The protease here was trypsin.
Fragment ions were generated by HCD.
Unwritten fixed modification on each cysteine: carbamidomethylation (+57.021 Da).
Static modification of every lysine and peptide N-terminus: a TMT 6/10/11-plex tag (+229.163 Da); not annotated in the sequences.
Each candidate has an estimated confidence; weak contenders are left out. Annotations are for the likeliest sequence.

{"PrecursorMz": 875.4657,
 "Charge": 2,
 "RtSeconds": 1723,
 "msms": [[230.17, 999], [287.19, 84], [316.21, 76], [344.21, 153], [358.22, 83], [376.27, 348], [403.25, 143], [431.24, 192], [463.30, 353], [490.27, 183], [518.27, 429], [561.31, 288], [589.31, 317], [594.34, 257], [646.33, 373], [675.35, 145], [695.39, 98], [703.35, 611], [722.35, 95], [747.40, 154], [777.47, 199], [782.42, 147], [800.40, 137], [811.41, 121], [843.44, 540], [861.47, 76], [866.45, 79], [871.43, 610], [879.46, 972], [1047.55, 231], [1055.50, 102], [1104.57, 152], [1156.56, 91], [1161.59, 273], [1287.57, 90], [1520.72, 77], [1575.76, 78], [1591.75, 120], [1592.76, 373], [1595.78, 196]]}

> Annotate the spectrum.
376.27: y1
463.30: y2
594.34: y3
695.39: y4
782.42: y5
879.46: y6
1047.55: y8
1104.57: y9
1161.59: y10
287.19: b1
344.21: b2
431.24: b3
518.27: b4
589.31: b5
646.33: b6
703.35: b7
800.40: b8
871.43: b9
1055.50: b11
1156.56: b12
861.47: y6-H2O
316.21: a2
403.25: a3
490.27: a4
561.31: a5
675.35: a7
843.44: a9
866.45: prec-H2O++
230.17: cleaved tag

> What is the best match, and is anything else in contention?
GGSSAGGPAPSTMSK (confidence 0.99)

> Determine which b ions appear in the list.
b1, b2, b3, b4, b5, b6, b7, b8, b9, b11 and b12.

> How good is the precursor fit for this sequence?
Theoretical m/z 875.4639; mass error +2.0 ppm.

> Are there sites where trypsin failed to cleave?
None.

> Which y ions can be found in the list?
y1, y2, y3, y4, y5, y6, y8, y9 and y10.